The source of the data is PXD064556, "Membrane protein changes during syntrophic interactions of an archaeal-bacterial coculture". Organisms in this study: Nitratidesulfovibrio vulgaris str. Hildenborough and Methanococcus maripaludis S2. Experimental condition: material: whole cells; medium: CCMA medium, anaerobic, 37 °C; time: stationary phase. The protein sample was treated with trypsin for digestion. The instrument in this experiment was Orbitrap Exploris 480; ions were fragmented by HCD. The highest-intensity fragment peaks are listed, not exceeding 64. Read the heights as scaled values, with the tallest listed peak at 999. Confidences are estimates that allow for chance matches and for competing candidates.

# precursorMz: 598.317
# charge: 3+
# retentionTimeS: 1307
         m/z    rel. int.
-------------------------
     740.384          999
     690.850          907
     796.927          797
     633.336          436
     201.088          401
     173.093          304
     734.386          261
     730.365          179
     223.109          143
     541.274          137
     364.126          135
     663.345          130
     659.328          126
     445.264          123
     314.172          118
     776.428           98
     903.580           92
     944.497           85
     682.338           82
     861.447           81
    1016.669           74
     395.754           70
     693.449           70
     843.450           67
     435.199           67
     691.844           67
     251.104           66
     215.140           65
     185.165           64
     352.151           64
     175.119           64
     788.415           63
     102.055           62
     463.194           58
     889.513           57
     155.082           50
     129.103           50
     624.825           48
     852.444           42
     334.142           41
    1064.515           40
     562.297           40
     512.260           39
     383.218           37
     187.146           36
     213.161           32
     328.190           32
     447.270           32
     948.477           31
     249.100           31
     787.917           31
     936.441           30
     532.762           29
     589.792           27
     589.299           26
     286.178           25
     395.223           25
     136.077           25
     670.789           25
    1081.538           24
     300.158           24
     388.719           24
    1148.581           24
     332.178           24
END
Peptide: AEIVDAIYEKTDRNR [0.99]
Modified residues: none
Molecular formula: C76H125N23O27
Share of listed intensity explained: 67%
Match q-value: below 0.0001
Taxon: Nitratidesulfovibrio vulgaris
Precursor neutral mass: 1791.929 Da
Ions assigned:
| m/z | ion |
|---|---|
| 175.12 | y1 |
| 445.26 | y3 |
| 395.22 | y6++ |
| 1081.54 | y8 |
| 541.27 | y8++ |
| 633.34 | y10++ |
| 690.85 | y11++ |
| 740.38 | y12++ |
| 796.93 | y13++ |
| 861.45 | y14++ |
| 201.09 | b2 |
| 314.17 | b3 |
| 1064.52 | y8-NH3 |
| 532.76 | y8-NH3++ |
| 589.30 | y9-NH3++ |
| 624.83 | y10-NH3++ |
| 682.34 | y11-NH3++ |
| 787.92 | y13-H2O++ |
| 788.42 | y13-NH3++ |
| 852.44 | y14-H2O++ |
| 173.09 | a2 |
| 286.18 | a3 |
| 185.17 | int. IV-CO |
| 213.16 | int. IV |
| 300.16 | int. DAI |
| 328.19 | int. IVD |
| 102.06 | immonium E |
| 136.08 | immonium Y |
Likely co-fragmented peptide: SYTLAFEAHR (2+, m/z 597.80): b2 251.10, b3 352.15, y3 383.22, y4 512.26, y5 659.33, y6 730.37, y7 843.45, y8 944.50